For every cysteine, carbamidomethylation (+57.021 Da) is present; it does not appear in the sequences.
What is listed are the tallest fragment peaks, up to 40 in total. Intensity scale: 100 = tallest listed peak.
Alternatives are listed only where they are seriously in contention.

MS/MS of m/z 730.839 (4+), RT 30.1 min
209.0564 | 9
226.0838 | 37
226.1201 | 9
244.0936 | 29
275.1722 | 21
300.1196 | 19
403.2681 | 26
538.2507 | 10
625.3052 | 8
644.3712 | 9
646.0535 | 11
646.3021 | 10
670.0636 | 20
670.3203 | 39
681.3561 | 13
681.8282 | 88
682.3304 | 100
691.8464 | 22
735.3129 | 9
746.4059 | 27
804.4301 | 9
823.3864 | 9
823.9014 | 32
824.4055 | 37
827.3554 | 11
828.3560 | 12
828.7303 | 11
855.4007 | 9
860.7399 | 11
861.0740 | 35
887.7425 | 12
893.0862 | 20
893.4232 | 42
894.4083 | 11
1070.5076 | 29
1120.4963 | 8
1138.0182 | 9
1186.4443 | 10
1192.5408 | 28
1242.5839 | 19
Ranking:
- ENPPVEDSSDEDDKRNQGNLYDKAGK, probability 90%
PTMs: none; Chemical formula: C119H186N36O50; Calculated monoisotopic mass: 2919.3119 Da; Matched intensity: 41%; Neutral mass: 2919.327 Da; Order taken from the database: E1-N2, P4-V5, E6-D7, S8-D13, K14-L20, Y21-D22, A24-K26
Fragment assignments: 226.0838 -> b2-H2O | 244.0936 -> b2 | 275.1722 -> y3 | 403.2681 -> y4 | 538.2507 -> int. PPVED | 670.0636 -> y24^4+ | 670.3203 -> y24^4+ isotope | 681.3561 -> y6 | 746.4059 -> y13^2+ | 860.7399 -> y23^3+ | 893.0862 -> y24^3+ | 893.4232 -> y24^3+ isotope | 1070.5076 -> y19^2+ | 1120.4963 -> b20^2+ | 1192.5408 -> y21^2+

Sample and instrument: Organism of origin: Homo sapiens. Sample conditions: material: cultured colon cancer cells; method: Q Exactive LC-MS/MS. The peptides come from proteins digested with trypsin. Frag. method: HCD.